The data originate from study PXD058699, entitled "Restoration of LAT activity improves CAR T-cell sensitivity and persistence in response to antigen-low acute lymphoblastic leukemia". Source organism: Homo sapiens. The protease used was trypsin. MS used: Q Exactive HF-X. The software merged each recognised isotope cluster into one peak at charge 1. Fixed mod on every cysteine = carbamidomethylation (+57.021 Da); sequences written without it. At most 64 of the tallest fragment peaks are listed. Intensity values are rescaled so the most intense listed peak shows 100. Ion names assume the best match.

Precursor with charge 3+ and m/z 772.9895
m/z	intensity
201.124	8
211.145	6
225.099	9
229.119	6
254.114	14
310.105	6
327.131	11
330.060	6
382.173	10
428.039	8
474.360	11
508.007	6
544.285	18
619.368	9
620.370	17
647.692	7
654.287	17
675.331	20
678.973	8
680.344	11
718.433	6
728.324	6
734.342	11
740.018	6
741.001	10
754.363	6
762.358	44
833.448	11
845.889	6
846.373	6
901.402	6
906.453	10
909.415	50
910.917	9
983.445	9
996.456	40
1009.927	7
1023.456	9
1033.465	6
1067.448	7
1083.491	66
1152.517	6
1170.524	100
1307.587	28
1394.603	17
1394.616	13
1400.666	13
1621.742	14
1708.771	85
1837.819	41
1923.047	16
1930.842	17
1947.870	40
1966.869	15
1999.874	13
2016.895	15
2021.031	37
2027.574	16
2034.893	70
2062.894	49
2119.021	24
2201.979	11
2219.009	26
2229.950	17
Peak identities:
544.29  y4
675.33  y5
762.36  y6
909.42  y7
996.46  y8
1083.49  y9
1170.52  y10
1307.59  y11
654.29  y11^2
1394.62  y12
754.36  y13^2
1621.74  y14
1708.77  y15
1837.82  y16
983.45  y17^2
1152.52  y10-H2O
845.89  y15-H2O^2
846.37  y15-NH3^2
1947.87  y17-H2O
2034.89  y18-H2O
254.11  b3-H3PO4
382.17  b4-H3PO4
201.12  internal LS
225.10  internal SH
Likeliest peptide: S[+79.9663]PSQESNLSHSSSFSMSFER[+6.0201] (confidence 0.80) or SPS[+79.9663]QESNLSHSSSFSMSFER[+6.0201] (confidence 0.15) or SPSQES[+79.9663]NLSHSSSFSMSFER[+6.0201] (confidence 0.05)
Positional isomers that this scan does not fully resolve.
Organism: Homo sapiens
Observed mass: 2315.947 Da